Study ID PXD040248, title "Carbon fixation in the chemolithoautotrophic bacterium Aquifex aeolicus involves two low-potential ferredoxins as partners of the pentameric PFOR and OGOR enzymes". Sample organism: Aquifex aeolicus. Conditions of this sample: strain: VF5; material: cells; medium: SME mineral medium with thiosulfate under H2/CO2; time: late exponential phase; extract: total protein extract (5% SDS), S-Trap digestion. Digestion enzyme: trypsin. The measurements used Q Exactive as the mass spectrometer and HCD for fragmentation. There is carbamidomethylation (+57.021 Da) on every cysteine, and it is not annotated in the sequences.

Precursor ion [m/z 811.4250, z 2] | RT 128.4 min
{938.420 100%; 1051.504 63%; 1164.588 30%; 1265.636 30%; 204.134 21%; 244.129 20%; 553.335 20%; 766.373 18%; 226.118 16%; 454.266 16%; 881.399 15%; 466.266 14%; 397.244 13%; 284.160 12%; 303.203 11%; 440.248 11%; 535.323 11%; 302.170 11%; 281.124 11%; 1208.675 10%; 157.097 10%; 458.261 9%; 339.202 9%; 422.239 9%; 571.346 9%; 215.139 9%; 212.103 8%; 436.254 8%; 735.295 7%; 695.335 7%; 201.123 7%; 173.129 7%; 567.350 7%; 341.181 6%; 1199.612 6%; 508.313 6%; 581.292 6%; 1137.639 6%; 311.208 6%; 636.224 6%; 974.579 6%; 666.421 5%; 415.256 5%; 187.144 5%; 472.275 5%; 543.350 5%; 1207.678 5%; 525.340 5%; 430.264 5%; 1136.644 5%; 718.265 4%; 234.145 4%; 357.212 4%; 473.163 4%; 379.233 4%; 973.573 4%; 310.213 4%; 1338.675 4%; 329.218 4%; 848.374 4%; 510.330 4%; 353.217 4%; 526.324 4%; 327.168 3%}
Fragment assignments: 204.134 (y2), 303.203 (y3), 466.266 (y4), 581.292 (y5), 695.335 (y6), 766.373 (y7), 881.399 (y8), 938.420 (y9), 1051.504 (y10), 1164.588 (y11), 1265.636 (y12), 157.097 (b2), 244.129 (b3), 357.212 (b4), 458.261 (b5), 571.346 (b6), 226.118 (b3-H2O), 339.202 (b4-H2O), 440.248 (b5-H2O), 553.335 (b6-H2O), 666.421 (b7-H2O), 329.218 (a4), 430.264 (a5), 543.350 (a6), 173.129 (internal SL-CO), 187.144 (internal LT-CO), 201.123 (internal SL), 215.139 (internal LT), 284.160 (internal SLT-H2O), 302.170 (internal SLT), 415.256 (internal SLTL)
Shortlist:
#1 GVSLTLIGDANDYVGK: 99%
Modified residues: none
Intensity explained: 70%
Cleavages seen: 13 of 15
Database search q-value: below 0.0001
Residues the ladder does not order: G1-V2, G15-K16